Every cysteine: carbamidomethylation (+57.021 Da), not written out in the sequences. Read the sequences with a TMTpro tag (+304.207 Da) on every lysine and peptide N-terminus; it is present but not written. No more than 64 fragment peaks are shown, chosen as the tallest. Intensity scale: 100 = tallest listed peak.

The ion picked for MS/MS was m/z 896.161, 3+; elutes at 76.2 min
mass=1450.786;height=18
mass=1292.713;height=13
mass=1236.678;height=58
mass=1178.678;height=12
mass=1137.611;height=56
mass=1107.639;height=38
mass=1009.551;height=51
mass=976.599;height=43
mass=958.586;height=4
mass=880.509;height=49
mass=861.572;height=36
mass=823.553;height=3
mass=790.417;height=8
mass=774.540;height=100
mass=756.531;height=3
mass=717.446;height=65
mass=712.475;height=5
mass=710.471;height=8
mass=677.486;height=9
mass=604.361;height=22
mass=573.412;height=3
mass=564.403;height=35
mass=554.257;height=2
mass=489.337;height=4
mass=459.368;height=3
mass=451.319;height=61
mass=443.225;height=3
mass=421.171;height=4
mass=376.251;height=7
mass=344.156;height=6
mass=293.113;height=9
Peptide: AIDIYEQVGTNAMDSPLLK [99%]
PTMs: only the fixed ones | Explained intensity: 95% | Bonds covered: 17 of 18 | Protein: Alpha-soluble NSF attachment protein (NAPA, P54920) | Organism: Homo sapiens | Observed mass: 2685.461 Da | Order not shown by the fragments: G9-T10
Ions assigned:
- y4, 774.540
- b4, 717.446
- y1, 451.319
- b8, 1236.678
- b7, 1137.611
- b6, 1009.551
- b5, 880.509
- y6, 976.599
- y7, 1107.639
- y5, 861.572
- y2, 564.403
- b3, 604.361
- y11, 1450.786
- y9, 1292.713
- y8, 1178.678
- int. YE, 293.113
- y3, 677.486
- b1, 376.251
- int. GTNA, 344.156
- y6-18, 958.586
- b2, 489.337
- int. YEQ, 421.171
- y4-18, 756.531

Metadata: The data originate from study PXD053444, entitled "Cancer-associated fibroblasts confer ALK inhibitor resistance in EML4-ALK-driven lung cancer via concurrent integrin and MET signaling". Sample from Homo sapiens. The sample: run type: fraction series; extract: whole proteome (no phospho-enrichment); tmt channels: vehicle (DMSO) or ALK inhibitor (AL1), monoculture or coculture with fibroblasts, 4 replicates each; fraction: 15. The sample was digested using trypsin. The instrument was Q Exactive.